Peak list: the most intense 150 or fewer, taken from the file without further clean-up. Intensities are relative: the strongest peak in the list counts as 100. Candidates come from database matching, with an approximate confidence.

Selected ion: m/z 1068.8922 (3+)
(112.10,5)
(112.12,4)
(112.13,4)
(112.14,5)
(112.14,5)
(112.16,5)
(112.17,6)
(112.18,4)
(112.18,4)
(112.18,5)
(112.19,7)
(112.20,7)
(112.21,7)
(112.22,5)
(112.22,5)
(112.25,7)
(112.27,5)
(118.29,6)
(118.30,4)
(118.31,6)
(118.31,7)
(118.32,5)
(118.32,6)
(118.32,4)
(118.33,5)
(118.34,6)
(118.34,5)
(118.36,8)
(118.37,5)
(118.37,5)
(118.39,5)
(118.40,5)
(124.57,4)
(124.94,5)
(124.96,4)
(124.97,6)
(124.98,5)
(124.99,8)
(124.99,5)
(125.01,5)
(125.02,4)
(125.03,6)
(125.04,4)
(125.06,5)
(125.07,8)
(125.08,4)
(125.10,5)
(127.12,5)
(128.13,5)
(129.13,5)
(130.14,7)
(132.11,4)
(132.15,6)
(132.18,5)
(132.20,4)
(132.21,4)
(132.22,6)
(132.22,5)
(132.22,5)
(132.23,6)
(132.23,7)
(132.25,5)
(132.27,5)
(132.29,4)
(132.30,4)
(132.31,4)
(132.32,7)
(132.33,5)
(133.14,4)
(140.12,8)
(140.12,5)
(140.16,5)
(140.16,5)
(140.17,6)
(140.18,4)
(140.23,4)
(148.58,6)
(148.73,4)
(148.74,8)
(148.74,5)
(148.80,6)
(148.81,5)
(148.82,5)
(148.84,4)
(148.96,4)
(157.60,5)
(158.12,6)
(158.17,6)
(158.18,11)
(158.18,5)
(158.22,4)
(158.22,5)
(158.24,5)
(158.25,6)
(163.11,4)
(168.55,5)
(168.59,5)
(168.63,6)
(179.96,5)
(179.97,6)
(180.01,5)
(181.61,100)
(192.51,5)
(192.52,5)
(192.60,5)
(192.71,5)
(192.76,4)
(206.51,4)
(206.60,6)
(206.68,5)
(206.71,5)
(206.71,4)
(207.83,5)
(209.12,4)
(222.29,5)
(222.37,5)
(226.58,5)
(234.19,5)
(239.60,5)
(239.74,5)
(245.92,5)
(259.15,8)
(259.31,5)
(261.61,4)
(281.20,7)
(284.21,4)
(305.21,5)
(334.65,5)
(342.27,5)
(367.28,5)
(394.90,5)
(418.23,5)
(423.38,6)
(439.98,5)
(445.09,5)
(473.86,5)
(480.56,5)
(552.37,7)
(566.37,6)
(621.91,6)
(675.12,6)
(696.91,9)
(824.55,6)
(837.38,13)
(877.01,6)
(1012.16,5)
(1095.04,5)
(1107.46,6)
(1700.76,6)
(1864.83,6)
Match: [TMTpro]-SK[TMTpro]PPIC[Carbamidomethyl]TLPNFLFEDGESFGQGR 0.60
Observed mass: 3203.655 Da
Ion assignments:
  837.38 y8
  696.91 b7++
  130.14 reporter
  824.55 b2
  566.37 b5++
  132.15 reporter
  128.13 reporter
  305.21 cleaved tag
  129.13 reporter
  127.12 reporter
  133.14 reporter
  209.12 y4++

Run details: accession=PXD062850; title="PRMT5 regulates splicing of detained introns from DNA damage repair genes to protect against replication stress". The sample originates from Homo sapiens. Urea lysis, reduction and alkylation, chloroform-methanol precipitation, LysC/trypsin digestion, TMT labelling, basic pH reversed-phase fractionation (96 concatenated to 24, 12 analysed), LC-MS/MS on Orbitrap Eclipse. Digested with trypsin. MS instrument: Orbitrap Eclipse | fragmentation: HCD.